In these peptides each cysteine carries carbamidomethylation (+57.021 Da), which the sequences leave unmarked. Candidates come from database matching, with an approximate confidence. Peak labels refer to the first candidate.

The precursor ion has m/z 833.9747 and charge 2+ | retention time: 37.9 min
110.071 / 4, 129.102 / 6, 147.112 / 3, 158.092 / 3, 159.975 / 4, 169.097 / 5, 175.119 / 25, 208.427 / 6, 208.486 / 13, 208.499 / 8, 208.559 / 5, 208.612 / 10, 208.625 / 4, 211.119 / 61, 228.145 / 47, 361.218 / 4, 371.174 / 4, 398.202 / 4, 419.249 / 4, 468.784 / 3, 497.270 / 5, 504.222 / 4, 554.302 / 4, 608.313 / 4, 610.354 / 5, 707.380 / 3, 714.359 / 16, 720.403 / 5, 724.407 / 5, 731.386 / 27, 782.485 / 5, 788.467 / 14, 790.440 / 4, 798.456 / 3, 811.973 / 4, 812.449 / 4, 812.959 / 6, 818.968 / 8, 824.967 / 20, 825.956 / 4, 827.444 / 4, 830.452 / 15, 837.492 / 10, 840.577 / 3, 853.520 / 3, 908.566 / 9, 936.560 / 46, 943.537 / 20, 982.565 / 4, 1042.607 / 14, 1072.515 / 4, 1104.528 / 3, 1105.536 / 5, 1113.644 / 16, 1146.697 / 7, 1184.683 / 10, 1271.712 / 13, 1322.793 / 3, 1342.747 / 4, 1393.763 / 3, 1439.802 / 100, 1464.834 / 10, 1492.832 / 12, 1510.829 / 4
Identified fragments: 175.119 is y1+ +R; 361.218 is y3+ +SV; 731.386 is y6+ +PLC; 830.452 is y7+ +V; 943.537 is y8+ +L; 1042.607 is y9+ +V; 1113.644 is y10+ +A; 1184.683 is y11+ +A; 1271.712 is y12+ +S; 1342.747 is y13+ +A; 1439.802 is y14+ +P; 720.403 is y14++; 798.456 is y15++ +R; 228.145 is b2+ +AR; 554.302 is b6+; 724.407 is b8+ +AV; 837.492 is b9+ +L; 419.249 is b9++; 936.560 is b10+ +V; 468.784 is b10++; 1146.697 is b12+ +PL; 1393.763 is b14+ +CS; 1492.832 is b15+ +V; 158.092 is y1-NH3+; 504.222 is y4-NH3+; 714.359 is y6-NH3+; 812.449 is y7-H2O+; 211.119 is b2-NH3+; 608.313 is b7-NH3+; 707.380 is b8-NH3+; 908.566 is a10+; 1464.834 is a15+; 824.967 is p-H2O++; 169.097 is PA internal; 371.174 is PLC internal; 398.202 is PASAA internal; 497.270 is PASAAV internal
Likeliest peptide: ARPASAAVLVPLCSVR (99%)
Explained intensity: 79%; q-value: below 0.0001; From protein: Mitochondrial coenzyme A diphosphatase NUDT8 (NUDT8, Q8WV74); Protein's organism: Homo sapiens; Observed mass: 1665.935 Da

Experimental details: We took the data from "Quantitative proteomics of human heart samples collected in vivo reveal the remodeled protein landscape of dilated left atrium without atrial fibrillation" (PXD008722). Taxon: Homo sapiens. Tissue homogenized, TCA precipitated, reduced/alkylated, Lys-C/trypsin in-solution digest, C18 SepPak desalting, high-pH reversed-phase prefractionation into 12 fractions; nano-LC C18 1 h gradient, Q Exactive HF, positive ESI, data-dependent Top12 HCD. Sample details: material: right atrium biopsy; clinical group: mitral valve regurgitation; fraction: 6. The digesting enzyme was trypsin. Peptides were fragmented with HCD.